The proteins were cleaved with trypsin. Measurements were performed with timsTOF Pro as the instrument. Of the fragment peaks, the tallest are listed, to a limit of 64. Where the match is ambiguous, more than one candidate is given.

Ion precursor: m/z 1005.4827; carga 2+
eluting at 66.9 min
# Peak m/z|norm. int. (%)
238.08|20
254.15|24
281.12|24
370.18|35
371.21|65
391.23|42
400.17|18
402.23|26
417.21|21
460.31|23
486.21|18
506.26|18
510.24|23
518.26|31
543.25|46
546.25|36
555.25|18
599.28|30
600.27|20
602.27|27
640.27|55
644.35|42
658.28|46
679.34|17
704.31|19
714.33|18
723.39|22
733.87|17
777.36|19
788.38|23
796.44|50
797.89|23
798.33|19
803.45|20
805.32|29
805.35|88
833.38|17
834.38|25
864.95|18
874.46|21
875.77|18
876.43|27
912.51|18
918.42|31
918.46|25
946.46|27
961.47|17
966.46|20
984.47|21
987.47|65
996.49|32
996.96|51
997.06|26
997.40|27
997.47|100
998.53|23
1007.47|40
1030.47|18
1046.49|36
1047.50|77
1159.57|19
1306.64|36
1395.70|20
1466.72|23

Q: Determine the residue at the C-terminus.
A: It is lysine (K).

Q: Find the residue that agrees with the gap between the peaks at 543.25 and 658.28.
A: The peaks are 115.03 apart, matching asparagine (N) with deamidation with residue mass 115.03.

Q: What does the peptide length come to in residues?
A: Residues: 19.

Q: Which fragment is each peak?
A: y3 = 371.21; y5 = 543.25; y6 = 658.28; y7 = 805.35; y8 = 918.42; y9 = 1046.49; y10 = 1159.57; y11 = 1306.64; b6 = 546.25; b8 = 704.31; y6-H2O = 640.27; y14-NH3^2 = 788.38; b7-H2O = 599.28; b7-NH3 = 600.27; b9-H2O = 833.38; b9-NH3 = 834.38; b10-H2O = 946.46; a6 = 518.26; precursor-H2O^2 = 996.49; precursor-NH3^2 = 996.96; precursor-NH3^2 M+1 = 997.47

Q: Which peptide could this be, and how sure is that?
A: GTTGTQASFLQLFN(deam)GDHSK (99%)

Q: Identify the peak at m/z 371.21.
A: m/z 371.21 is labelled y3, which refers to the last 3 residues (HSK), charge 1+.